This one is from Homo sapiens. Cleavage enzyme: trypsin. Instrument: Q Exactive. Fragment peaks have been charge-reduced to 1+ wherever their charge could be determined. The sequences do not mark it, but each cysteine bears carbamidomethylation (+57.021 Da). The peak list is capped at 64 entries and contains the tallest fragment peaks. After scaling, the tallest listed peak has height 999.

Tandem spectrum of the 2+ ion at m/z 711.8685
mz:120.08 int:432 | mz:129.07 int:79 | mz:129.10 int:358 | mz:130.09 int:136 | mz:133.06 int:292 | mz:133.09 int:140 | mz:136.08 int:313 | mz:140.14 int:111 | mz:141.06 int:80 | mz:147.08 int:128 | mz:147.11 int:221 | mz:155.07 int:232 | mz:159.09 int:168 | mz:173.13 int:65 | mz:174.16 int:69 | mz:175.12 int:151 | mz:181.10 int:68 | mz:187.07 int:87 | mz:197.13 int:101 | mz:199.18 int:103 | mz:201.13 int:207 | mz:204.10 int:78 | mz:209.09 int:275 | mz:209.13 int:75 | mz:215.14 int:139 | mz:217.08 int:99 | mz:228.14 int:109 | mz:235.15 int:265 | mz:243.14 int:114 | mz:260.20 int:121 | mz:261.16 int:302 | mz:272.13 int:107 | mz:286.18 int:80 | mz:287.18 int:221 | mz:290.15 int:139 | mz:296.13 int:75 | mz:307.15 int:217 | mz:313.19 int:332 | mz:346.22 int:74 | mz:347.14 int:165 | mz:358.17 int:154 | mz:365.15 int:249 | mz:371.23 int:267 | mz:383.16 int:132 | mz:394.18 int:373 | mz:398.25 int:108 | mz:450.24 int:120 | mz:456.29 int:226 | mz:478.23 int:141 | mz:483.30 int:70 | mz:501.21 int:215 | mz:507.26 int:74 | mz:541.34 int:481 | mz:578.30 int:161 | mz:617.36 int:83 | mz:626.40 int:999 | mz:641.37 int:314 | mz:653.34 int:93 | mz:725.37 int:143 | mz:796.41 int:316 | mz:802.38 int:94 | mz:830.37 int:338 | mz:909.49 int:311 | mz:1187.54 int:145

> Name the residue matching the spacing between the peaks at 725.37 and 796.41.
Spacing 71.04 -> alanine (A), residue mass 71.04.

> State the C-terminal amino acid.
That is lysine (K).

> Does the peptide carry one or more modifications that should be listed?
No, none to report.

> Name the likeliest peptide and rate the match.
- EPSSIIAFALSCK (confidence 99%)

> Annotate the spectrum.
147.11 is y1; 307.15 is y2; 394.18 is y3; 507.26 is y4; 578.30 is y5; 725.37 is y6; 796.41 is y7; 909.49 is y8; 129.10 is y1-18; 130.09 is y1-17; 209.09 is b2-18; 296.13 is b3-18; 383.16 is b4-18; 272.13 is int(PSS); 290.15 is int(AFA); 120.08 is imm. F

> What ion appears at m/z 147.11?
mz=147.11; ion=y1; description=the last residue (K), charge 1+

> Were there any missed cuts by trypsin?
No missed cleavages.

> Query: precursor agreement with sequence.
Theoretical m/z 711.8685; mass error 0.0 ppm.

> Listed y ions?
y1, y2, y3, y4, y5, y6, y7 and y8.